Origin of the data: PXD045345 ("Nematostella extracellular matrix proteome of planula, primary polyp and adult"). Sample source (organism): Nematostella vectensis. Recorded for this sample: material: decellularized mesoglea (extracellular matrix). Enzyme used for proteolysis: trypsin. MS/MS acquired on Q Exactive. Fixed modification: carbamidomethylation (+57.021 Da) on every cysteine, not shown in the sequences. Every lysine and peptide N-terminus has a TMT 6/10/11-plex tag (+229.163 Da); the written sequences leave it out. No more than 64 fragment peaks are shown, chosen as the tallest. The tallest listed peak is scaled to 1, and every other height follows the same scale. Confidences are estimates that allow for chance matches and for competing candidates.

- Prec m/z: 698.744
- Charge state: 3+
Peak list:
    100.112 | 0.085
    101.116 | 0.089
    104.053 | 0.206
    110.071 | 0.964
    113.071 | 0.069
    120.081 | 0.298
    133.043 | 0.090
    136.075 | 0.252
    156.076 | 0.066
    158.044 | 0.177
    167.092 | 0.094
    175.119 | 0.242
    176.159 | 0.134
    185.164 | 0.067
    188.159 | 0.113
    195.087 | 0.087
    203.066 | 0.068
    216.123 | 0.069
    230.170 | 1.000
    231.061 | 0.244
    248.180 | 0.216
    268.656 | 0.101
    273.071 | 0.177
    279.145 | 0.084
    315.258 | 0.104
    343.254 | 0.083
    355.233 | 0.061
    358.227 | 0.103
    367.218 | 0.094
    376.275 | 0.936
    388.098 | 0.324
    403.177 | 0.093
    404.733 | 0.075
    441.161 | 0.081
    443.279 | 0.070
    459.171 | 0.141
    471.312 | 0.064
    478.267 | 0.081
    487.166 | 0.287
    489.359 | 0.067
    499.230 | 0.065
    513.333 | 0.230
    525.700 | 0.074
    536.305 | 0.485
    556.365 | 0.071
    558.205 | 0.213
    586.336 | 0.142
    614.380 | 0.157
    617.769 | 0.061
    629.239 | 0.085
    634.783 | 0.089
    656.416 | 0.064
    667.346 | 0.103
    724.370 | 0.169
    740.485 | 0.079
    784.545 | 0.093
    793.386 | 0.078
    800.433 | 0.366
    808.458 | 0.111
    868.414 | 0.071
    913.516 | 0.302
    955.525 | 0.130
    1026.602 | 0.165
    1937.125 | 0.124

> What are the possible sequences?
{"QLDVDILIFGHTHK": "high"}

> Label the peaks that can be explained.
mz,ion
230.170,whole tag
110.071,Imm-H
376.275,y1
800.433,b5
913.516,b6
120.081,Imm-F
513.333,y2
1026.602,b7
614.380,y3
586.336,b3
955.525,y6
808.458,y5
358.227,b1
367.218,y4-H2O++
478.267,y6++
404.733,y5++
471.312,b2

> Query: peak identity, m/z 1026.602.
m/z 1026.602 is b7: the first 7 residues (QLDVDIL), charge 1+.

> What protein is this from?
Vacuolar protein sorting-associated protein 29 (NEMVEDRAFT_v1g182326, A7RV73), residues 105 to 118.